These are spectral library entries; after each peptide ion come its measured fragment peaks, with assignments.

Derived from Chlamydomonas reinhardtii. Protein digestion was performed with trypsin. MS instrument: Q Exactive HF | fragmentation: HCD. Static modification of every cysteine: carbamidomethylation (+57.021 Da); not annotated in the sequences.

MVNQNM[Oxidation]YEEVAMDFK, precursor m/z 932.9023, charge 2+
1) 203.121 100 (a2)
2) 294.181 95 (y2)
3) 342.203 71
4) 136.076 69 (Imm-Y)
5) 129.103 62 (y1-H2O)
6) 147.113 59 (y1)
7) 199.181 42
8) 611.286 42 (y5)
9) 1153.507 40
10) 158.101 35
11) 175.119 32
12) 409.210 31 (y3)
13) 231.116 29 (b2)
14) 836.398 29
15) 229.117 29
16) 232.139 28
17) 201.123 28
18) 130.087 28 (y1-NH3)
19) 132.077 28
20) 243.108 27
21) 636.311 27
22) 226.082 26
23) 300.157 25 (internal EVA)
24) 227.175 25
25) 290.113 24
26) 1338.615 24
27) 540.248 22 (y4)
28) 318.112 20 (internal AMD)
29) 486.305 19
30) 710.353 19 (y6)
31) 272.172 18
32) 1339.597 17
33) 1410.639 16
34) 308.124 16
35) 293.114 16
36) 311.106 15
37) 262.086 15
38) 1225.535 15
39) 185.128 15
40) 261.156 15
41) 345.160 15 (b3)
42) 839.393 15 (y7)
43) 413.240 14
44) 323.098 13
45) 915.458 12
46) 368.219 12
47) 965.427 12
48) 198.087 12
49) 1224.558 12
50) 534.269 12
51) 1409.628 11
52) 373.117 11
53) 1066.480 11
54) 821.375 11
55) 968.434 10 (y8)
56) 282.145 10 (internal EVA-H2O)
57) 183.113 10
58) 254.150 10
59) 157.134 10
60) 246.127 10
61) 455.160 10
62) 169.134 10
63) 226.117 10
64) 276.169 10 (y2-H2O)
How sure: 99%

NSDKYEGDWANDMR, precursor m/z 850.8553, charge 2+
1) 129.102 100
2) 306.160 81 (y2)
3) 175.119 60 (y1)
4) 792.348 43 (y6)
5) 226.119 34
6) 1093.442 27 (y9)
7) 202.082 26 (b2)
8) 964.393 24 (y8)
9) 136.076 22 (Imm-Y)
10) 244.129 20 (internal DK)
11) 1256.501 18 (y10)
12) 159.092 18 (Imm-W)
13) 185.056 13 (b2-NH3)
14) 323.134 12
15) 158.092 12 (y1-NH3)
16) 1337.836 11
17) 422.183 11
18) 289.133 11 (y2-NH3)
19) 168.799 11
20) 571.653 11
21) 991.444 10
22) 125.873 9
23) 124.619 9
24) 278.111 9
25) 402.764 9
How sure: 99%

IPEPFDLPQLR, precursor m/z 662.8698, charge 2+
1) 120.081 100 (Imm-F)
2) 110.072 51
3) 136.076 44
4) 197.128 36
5) 626.401 27 (y5)
6) 226.119 26
7) 985.549 23 (y8)
8) 244.130 22
9) 102.056 22 (Imm-E)
10) 175.119 21 (y1)
11) 199.108 20
12) 173.093 20
13) 227.103 19
14) 513.317 19 (y4)
15) 741.426 17 (y6)
16) 201.087 16
17) 211.144 15 (b2)
18) 360.157 15 (internal PFD)
19) 235.108 15
20) 97.377 14
21) 315.168 13
22) 372.168 12
23) 201.124 12
24) 888.494 11 (y7)
25) 217.134 11
26) 460.219 11
27) 501.209 10
28) 386.204 10
29) 225.123 10
30) 306.147 10
31) 297.159 10
32) 103.055 9
33) 213.088 9
34) 267.110 9
35) 129.103 8
36) 448.215 8
37) 155.081 8
38) 629.266 8
39) 270.146 8
40) 842.340 8
41) 277.157 8
42) 130.086 7
43) 120.089 7
44) 829.381 7
45) 348.194 7
46) 531.259 7
47) 207.113 7
48) 395.167 7
49) 183.148 6 (a2)
50) 288.204 6 (y2)
51) 354.157 6
52) 159.113 6
53) 101.072 6 (Imm-Q)
54) 368.194 6
55) 339.207 6
56) 115.087 6
57) 1048.121 6
58) 922.216 6
59) 403.201 5
60) 389.180 5
61) 296.164 5
62) 412.856 5
63) 450.237 5
64) 179.017 5
How sure: 99%